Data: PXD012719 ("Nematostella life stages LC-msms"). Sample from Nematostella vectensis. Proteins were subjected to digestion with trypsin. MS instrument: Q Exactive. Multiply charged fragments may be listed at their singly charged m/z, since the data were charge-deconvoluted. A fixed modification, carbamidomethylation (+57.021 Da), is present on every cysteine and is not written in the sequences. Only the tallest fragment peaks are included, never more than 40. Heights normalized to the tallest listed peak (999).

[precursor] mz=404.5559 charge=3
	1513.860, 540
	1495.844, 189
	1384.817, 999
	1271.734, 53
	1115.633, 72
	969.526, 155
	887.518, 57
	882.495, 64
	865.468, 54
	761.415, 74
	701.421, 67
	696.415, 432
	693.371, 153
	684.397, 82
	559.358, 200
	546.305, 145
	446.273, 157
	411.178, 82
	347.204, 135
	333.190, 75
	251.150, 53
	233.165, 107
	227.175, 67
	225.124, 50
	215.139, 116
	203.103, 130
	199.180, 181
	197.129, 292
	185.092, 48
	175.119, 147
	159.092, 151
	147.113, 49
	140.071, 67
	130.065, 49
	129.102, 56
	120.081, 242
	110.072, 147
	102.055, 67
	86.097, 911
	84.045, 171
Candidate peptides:
1. ELSWHLVATR - high, 99%
Formula: C55H86N16O15
Monoisotopic mass: 1210.6459 Da
Mass error: +0.0 ppm
Cleavages seen: 7 of 9
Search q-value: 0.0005
Protein match: SET domain-containing protein (NEMVEDRAFT_v1g248598, A7T2D6)
Species: Nematostella vectensis
Measured neutral mass: 1210.646 Da
Fragment annotation:
175.119  y1 +R
347.204  y3 +AT
446.273  y4 +V
559.358  y5 +L
696.415  y6 +H
882.495  y7 +W
969.526  y8 +S
225.124  b2-H2O
102.055  a1
215.139  a2
251.150  internal HL
411.178  internal SWH
84.045  Imm-E-H2O
86.097  Imm-L/I
110.072  Imm-H
159.092  Imm-W